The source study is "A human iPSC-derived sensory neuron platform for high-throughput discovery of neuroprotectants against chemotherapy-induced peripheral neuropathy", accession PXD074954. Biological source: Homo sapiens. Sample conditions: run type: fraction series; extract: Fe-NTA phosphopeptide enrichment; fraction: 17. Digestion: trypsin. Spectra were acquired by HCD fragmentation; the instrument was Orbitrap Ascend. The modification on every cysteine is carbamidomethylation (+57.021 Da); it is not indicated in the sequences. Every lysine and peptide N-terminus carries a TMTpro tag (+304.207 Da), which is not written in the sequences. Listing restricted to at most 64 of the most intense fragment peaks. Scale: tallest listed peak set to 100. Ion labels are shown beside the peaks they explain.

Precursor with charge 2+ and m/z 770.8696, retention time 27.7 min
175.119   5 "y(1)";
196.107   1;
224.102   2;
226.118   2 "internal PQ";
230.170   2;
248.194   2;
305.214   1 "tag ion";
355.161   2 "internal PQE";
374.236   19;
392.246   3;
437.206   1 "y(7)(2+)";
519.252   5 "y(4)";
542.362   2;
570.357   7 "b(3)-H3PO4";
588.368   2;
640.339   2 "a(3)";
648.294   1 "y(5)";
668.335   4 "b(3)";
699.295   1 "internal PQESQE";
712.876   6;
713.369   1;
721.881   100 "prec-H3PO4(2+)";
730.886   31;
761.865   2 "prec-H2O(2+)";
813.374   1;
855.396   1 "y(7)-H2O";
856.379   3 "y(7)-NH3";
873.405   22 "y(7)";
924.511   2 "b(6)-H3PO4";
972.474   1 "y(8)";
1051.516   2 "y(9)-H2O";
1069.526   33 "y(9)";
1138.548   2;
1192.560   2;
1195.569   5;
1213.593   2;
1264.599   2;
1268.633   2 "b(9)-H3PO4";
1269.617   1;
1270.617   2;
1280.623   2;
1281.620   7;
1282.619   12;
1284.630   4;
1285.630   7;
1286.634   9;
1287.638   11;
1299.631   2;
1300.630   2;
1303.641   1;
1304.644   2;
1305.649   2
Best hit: S[+79.9663]PVPQESQER
Confidence in the match: 0.99
Other possibilities: nothing close
Monoisotopic mass: 1539.7255 Da; Share of listed intensity explained: 57%; Bonds covered: 6 of 9; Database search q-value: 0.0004; Observed mass: 1539.725 Da